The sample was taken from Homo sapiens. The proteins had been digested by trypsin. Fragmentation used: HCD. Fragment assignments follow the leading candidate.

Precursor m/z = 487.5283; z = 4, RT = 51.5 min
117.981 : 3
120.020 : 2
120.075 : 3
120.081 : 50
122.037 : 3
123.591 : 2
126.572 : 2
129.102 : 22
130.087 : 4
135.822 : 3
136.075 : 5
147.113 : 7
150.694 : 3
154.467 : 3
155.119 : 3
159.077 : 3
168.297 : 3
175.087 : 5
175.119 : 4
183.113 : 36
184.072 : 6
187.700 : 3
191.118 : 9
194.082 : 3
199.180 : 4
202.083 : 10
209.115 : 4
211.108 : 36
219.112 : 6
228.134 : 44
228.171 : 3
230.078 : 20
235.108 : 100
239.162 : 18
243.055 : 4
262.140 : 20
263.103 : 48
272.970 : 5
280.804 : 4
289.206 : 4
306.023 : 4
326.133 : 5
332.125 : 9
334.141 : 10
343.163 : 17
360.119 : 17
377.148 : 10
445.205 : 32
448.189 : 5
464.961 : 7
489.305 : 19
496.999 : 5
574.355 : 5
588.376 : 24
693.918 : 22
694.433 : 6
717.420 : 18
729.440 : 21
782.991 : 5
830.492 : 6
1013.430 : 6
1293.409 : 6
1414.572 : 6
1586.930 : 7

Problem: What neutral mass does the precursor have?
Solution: Take the m/z, subtract 1.00728, multiply what remains by 4, and you get 1946.084 Da.

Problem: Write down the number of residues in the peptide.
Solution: 17 residues in total.

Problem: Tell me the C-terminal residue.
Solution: Lysine, symbol K.

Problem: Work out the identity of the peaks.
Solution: y1 +K = 147.113, y2 +D = 262.140, y4 +VK = 489.305, y5 +V = 588.376, y6 +E = 717.420, y7 +L = 830.492, y12++ = 693.918, y13++ +A = 729.440, b2 +LN = 228.134, b3 +D = 343.163, y1-H2O = 129.102, y1-NH3 = 130.087, y14-H2O = 1586.930, b2-NH3 = 211.108, b3-NH3 = 326.133, DFA internal = 334.141, NDF internal = 377.148, imm F = 120.081

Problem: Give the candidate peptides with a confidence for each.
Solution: LNDFASTVRILEVVKDK
ID confidence: 99%

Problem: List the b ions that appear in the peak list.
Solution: b2 and b3.

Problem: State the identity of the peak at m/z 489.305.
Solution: The ion y4 accounts for m/z 489.305: the last 4 residues (VKDK), charge 1+.